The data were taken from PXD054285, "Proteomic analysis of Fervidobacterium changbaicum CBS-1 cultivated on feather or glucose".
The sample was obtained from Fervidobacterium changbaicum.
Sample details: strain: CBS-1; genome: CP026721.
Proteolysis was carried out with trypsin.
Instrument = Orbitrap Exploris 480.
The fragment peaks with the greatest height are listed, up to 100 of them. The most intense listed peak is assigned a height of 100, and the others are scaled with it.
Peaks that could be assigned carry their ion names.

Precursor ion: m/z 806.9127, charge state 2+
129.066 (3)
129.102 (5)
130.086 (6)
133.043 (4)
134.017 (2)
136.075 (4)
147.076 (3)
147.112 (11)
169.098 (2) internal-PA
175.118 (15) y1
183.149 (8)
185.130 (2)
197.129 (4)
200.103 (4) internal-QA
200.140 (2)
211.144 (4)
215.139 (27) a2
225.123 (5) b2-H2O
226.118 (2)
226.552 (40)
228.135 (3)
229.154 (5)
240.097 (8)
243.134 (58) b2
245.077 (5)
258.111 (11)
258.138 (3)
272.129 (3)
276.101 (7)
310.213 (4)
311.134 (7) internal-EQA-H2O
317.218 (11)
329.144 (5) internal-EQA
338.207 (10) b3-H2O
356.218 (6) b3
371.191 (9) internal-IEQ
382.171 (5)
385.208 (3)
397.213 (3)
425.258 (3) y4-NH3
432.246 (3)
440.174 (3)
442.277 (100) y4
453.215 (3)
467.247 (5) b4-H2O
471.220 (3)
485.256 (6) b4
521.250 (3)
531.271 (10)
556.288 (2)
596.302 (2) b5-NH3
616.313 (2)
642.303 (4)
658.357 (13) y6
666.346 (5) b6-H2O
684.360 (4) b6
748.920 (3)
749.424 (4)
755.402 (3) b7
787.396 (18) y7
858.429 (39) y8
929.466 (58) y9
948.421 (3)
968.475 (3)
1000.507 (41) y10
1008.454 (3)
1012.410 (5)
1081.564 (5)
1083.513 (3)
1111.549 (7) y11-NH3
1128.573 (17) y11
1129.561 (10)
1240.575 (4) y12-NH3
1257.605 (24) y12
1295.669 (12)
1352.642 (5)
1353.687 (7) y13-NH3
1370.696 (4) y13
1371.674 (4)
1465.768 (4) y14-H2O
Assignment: ELIEQAAAETDPAVR
Est. probability: 0.99
PTMs: none
Molecular formula: C68H113N19O26
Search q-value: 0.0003
From protein: ABC transporter substrate-binding protein (CBS1_09695, A0ABX5QTY2)
Position in protein: 548-562
Measured neutral mass: 1611.811 Da
Termini: one end was not made by the enzyme